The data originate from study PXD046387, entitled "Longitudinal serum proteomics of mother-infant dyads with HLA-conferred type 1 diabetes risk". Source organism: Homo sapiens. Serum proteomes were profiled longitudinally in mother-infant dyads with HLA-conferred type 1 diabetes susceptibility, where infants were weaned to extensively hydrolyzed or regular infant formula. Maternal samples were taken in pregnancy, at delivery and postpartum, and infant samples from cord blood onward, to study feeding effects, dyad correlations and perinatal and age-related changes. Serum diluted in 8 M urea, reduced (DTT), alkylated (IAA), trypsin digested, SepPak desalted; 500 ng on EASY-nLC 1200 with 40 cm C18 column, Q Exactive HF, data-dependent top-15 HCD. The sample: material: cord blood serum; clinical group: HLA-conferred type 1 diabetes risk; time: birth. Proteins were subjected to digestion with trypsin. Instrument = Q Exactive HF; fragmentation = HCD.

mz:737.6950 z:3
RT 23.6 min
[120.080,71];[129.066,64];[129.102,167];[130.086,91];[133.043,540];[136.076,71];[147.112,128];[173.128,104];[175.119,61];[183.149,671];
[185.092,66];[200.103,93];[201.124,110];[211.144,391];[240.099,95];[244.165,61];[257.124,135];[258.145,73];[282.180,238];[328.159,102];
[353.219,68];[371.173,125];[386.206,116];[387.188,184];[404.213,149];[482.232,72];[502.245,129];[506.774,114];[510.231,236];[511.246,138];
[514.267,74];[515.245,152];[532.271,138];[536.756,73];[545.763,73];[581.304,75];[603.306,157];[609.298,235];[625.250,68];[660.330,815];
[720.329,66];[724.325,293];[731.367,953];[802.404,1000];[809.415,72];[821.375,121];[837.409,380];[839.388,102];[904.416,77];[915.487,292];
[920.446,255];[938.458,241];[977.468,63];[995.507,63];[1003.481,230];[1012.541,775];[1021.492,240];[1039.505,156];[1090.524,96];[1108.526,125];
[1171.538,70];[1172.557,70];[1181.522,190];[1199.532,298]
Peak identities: 147.112 y1, 404.213 y3, 532.271 y4, 603.306 y5, 660.330 y6, 731.367 y7, 802.404 y8, 915.487 y9, 1012.541 y10, 506.774 y10++, 977.468 y18++, 201.124 b2, 258.145 b3, 510.231 b5, 609.298 b6, 724.325 b7, 837.409 b8, 938.458 b9, 1039.505 b10, 1199.532 b11, 129.102 y1-H2O, 130.086 y1-NH3, 386.206 y3-H2O, 387.188 y3-NH3, 515.245 y4-NH3, 995.507 y10-NH3, 920.446 b9-H2O, 1021.492 b10-H2O, 511.246 b10-H2O++, 1181.522 b11-H2O, 173.128 a2, 482.232 a5, 581.304 a6, 809.415 a8, 1171.538 a11, 129.066 int. AG, 183.149 int. PL-CO, 200.103 int. AQ, 211.144 int. PL, 257.124 int. QQ, 282.180 int. PLA, 328.159 int. AQQ, 353.219 int. PLAA, 371.173 int. C[+57.0215]PL, 133.043 imm. C(cam)
Peptide candidates:
1. VTGDHVDLTTC[+57.0215]PLAAGAQQEK: almost certain, 99%
Mods: carbamidomethylation on C11; Precursor error: -0.3 ppm; Matched intensity: 86%; Cleavages seen: 17 of 20; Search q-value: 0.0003; Protein match: Cystatin-M (CST6, Q15828); Position in protein: 103-123; Organism: Homo sapiens; Measured neutral mass: 2210.063 Da